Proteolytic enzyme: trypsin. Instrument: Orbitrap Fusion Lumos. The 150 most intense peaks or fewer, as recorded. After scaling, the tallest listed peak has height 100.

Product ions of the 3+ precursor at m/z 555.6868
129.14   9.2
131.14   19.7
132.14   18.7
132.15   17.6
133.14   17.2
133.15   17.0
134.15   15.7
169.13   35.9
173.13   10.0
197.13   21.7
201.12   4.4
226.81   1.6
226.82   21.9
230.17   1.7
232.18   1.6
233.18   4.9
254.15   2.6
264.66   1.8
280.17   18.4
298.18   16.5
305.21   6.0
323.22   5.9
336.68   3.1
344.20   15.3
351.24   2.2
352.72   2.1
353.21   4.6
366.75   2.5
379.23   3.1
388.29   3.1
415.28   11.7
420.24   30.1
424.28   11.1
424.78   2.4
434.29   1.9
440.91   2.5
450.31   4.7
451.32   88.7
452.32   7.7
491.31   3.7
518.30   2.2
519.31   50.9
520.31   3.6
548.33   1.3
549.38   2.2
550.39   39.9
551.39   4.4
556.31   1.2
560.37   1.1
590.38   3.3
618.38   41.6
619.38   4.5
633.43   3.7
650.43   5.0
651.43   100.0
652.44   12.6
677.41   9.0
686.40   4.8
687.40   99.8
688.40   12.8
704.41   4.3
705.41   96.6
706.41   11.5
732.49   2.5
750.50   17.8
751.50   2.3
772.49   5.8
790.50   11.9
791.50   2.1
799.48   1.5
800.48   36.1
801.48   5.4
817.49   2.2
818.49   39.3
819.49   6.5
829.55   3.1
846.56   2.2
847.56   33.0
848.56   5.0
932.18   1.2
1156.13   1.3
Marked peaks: 129.14 is tag reporter; 131.14 is tag reporter; 132.14 is tag reporter; 132.15 is tag reporter; 133.14 is tag reporter; 133.15 is tag reporter; 134.15 is tag reporter; 169.13 is int(PV-28); 173.13 is int(SI-28); 197.13 is int(PV); 201.12 is int(SI); 280.17 is int(SIP-18); 298.18 is int(SIP); 305.21 is intact tag; 366.75 is y(4)-18^2; 415.28 is y(5)-18^2; 420.24 is b(1); 424.28 is y(5)^2; 424.78 is y(5)^2+i; 434.29 is y(1)-17; 451.32 is y(1); 452.32 is y(1)+i; 491.31 is a(2); 519.31 is b(2); 520.31 is b(2)+i; 550.39 is y(2); 551.39 is y(2)+i; 590.38 is a(3); 618.38 is b(3); 619.38 is b(3)+i; 633.43 is y(3)-18; 651.43 is y(3); 652.44 is y(3)+i; 677.41 is a(4); 687.40 is b(4)-18; 688.40 is b(4)-18+i; 705.41 is b(4); 706.41 is b(4)+i; 732.49 is y(4)-18; 750.50 is y(4); 751.50 is y(4)+i; 790.50 is a(5); 791.50 is a(5)+i; 800.48 is b(5)-18; 801.48 is b(5)-18+i; 818.49 is b(5); 819.49 is b(5)+i; 829.55 is y(5)-18; 847.56 is y(5); 848.56 is y(5)+i
Putative IDs:
1) (tmtpro)-DVVSIPVTVK(tmtpro) (secure, 99%)
Mods: a TMTpro tag on the N-terminus and a TMTpro tag on K10
Formula: C64[13C]14H135N13[15N]4O21
Monoisotopic mass: 1664.0370 Da
Backbone bonds with an ion: 9 of 9
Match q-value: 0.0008